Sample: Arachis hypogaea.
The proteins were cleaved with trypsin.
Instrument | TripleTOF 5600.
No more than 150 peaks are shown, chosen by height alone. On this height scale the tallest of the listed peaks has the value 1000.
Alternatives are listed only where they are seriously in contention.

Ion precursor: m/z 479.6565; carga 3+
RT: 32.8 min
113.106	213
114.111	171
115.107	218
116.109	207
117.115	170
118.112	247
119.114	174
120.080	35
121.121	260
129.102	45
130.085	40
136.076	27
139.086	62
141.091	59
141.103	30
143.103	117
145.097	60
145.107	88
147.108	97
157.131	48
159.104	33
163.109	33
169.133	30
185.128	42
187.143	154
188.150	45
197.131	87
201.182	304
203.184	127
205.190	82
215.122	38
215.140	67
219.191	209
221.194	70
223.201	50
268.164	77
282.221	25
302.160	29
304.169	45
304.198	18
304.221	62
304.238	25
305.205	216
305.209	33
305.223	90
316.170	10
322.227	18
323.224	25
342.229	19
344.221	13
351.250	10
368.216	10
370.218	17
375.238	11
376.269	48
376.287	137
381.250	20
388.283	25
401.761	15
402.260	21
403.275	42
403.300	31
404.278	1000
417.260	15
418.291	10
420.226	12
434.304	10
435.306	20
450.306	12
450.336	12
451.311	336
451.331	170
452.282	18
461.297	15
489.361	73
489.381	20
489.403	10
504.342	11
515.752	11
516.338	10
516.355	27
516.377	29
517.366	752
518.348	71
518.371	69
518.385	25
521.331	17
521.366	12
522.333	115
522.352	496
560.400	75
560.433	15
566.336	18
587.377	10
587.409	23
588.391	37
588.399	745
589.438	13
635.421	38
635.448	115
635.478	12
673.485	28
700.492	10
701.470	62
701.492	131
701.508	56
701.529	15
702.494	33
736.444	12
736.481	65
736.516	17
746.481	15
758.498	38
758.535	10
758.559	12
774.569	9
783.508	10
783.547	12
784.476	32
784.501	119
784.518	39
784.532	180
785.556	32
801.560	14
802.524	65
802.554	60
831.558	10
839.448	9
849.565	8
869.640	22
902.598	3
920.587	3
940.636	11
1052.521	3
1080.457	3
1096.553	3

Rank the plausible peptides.
[iTRAQ8plex]-VLALTLAK[iTRAQ8plex] (confidence 99%)

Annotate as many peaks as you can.
404.278 b1, 517.366 b2, 588.399 b3, 522.352 y2, 451.311 y1, 121.121 reporter, 118.112 reporter, 115.107 reporter, 113.106 reporter, 116.109 reporter, 119.114 reporter, 114.111 reporter, 117.115 reporter, 187.143 internal-LT-28, 376.287 a1, 701.492 b4, 635.448 y3, 560.400 a3, 489.361 a2, 518.371 b2 isotope, 215.140 internal-LT, 736.481 y4, 802.524 b5, 157.131 internal-LA-28, 185.128 internal-LA, 784.518 b5-18, 305.209 intact tag, 702.494 b4 isotope, 673.485 a4, 504.342 y2-18, 831.558 y5-18, 849.565 y5, 902.598 y6-18, 920.587 y6